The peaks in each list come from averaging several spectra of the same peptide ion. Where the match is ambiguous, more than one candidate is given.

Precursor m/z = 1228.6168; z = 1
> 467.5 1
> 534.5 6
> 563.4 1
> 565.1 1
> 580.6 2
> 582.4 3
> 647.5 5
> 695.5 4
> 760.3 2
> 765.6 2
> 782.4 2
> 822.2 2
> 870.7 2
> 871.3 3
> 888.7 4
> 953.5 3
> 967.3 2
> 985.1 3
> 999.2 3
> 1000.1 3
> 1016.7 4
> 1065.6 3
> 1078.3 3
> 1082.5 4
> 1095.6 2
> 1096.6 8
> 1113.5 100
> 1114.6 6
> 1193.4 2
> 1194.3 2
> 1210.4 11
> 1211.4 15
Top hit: DPQQIISGNEK - near certain
Mods: none
Bond coverage: 1 of 10
From protein: Glycine--tRNA ligase beta subunit (glyS, P00961)
Position in protein: 311-321
Species: Escherichia coli
Stretches of unproven order: P2-K11
Peaks accounted for: 1113.5: y10; 1114.6: y10 iso1

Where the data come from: Species of origin: Escherichia coli. Acquired with CID fragmentation. Low-resolution MS/MS; allow 0.5 m/z on fragment masses.